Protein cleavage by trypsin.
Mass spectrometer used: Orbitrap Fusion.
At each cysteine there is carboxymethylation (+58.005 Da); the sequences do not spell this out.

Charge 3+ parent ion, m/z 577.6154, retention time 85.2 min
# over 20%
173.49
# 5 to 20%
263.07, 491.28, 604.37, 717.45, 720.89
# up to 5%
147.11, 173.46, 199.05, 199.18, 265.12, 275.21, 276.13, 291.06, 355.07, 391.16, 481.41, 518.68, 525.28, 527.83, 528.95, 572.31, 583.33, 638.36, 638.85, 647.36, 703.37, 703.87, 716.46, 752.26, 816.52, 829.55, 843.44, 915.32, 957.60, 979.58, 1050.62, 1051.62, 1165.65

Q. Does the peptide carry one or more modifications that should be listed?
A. The answer is no.

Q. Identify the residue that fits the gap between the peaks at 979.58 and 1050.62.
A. The gap comes to 71.04. The residue that fits is alanine (A), residue mass 71.04.

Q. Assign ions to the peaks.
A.
147.11 y1
275.21 y2
491.28 y4
604.37 y5
717.45 y6
816.52 y7
979.58 y8
1050.62 y9
1165.65 y10
583.33 y10^2+
647.36 y11^2+
720.89 y12^2+
291.06 b2
752.26 b6
915.32 b7
638.36 y11-18^2+
638.85 y11-17^2+
263.07 a2
391.16 internal-FQD
1051.62 y9 13C

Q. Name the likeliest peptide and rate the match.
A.
  CEFQDAYVLLSEKK (confidence 0.99)